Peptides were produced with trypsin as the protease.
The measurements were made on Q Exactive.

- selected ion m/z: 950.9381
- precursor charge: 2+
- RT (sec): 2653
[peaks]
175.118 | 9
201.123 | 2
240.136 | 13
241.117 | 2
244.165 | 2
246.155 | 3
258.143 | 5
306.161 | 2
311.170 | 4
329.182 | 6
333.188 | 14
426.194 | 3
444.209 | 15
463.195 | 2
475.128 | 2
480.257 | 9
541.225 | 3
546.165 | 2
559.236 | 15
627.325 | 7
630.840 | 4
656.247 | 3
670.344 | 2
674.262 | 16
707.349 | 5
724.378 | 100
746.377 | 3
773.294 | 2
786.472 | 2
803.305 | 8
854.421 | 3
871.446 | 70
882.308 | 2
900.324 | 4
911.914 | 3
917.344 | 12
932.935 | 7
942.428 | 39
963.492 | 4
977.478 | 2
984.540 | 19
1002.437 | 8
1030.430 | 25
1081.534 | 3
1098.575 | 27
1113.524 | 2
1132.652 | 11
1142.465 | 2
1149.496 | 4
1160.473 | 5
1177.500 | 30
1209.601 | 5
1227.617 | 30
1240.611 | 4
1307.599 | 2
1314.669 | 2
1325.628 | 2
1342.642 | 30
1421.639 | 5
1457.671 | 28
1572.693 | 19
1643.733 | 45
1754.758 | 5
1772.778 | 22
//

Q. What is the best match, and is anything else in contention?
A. KEADDDENIFPFFSAR
ID confidence: secure, 99%
Alternatives: none close

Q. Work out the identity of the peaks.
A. 175.12 = y1; 246.16 = y2; 333.19 = y3; 480.26 = y4; 627.33 = y5; 724.38 = y6; 871.45 = y7; 1098.58 = y9; 1227.62 = y10; 1342.64 = y11; 1457.67 = y12; 1572.69 = y13; 1643.73 = y14; 1772.78 = y15; 258.14 = b2; 329.18 = b3; 444.21 = b4; 559.24 = b5; 674.26 = b6; 803.31 = b7; 917.34 = b8; 1030.43 = b9; 1177.50 = b10; 707.35 = y6-17; 854.42 = y7-17; 1209.60 = y10-18; 1325.63 = y11-17; 1754.76 = y15-18; 240.14 = b2-18; 241.12 = b2-17; 311.17 = b3-18; 426.19 = b4-18; 541.23 = b5-18; 656.25 = b6-18; 900.32 = b8-17; 1160.47 = b10-17; 1002.44 = a9; 942.43 = prec-17^2+; 475.13 = int. DDDE

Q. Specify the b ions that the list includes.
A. b2, b3, b4, b5, b6, b7, b8, b9 and b10.

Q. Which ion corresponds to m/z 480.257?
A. That peak, m/z 480.257, is y4: the last 4 residues (FSAR), charge 1+.

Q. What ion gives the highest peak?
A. The m/z 724.378 peak is y6, meaning the last 6 residues (PFFSAR), charge 1+.

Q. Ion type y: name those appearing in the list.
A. y1, y2, y3, y4, y5, y6, y7, y9, y10, y11, y12, y13, y14 and y15.